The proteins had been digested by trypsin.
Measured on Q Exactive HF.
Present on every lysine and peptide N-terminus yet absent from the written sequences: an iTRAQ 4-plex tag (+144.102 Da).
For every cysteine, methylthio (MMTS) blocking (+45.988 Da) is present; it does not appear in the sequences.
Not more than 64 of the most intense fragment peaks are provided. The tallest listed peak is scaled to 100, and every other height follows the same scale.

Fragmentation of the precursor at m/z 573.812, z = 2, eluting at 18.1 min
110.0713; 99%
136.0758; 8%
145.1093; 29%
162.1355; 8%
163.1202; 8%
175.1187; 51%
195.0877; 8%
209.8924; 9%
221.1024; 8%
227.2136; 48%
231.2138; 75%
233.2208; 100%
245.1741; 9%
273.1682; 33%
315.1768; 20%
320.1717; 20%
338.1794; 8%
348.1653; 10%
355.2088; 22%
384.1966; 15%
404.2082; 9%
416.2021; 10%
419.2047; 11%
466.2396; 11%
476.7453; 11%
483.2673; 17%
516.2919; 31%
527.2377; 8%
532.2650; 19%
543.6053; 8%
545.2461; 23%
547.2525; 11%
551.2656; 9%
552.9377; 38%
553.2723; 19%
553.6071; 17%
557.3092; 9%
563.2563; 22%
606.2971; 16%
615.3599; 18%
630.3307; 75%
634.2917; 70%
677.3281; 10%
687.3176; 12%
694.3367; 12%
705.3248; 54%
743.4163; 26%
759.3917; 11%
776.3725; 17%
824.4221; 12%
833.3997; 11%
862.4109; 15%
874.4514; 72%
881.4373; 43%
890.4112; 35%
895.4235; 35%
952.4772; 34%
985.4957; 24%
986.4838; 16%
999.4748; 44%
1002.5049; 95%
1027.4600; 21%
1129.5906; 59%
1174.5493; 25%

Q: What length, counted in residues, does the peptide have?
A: Length: 10 residues.

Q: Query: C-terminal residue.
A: It is arginine (R).

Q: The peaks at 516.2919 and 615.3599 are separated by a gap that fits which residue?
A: The peaks are 99.0680 apart, matching valine (V) with residue mass 99.0684.

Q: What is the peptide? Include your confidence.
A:
#1 QMQVGAVGGR: very strong, 99%

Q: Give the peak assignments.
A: y1 (175.1187); y6 (516.2919); y7 (615.3599); y8 (743.4163); y9 (874.4514); b1 (273.1682); b2 (404.2082); b3 (532.2650); b6 (759.3917); a1 (245.1741); whole tag (145.1093)

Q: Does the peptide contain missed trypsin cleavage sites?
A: Missed sites: 0.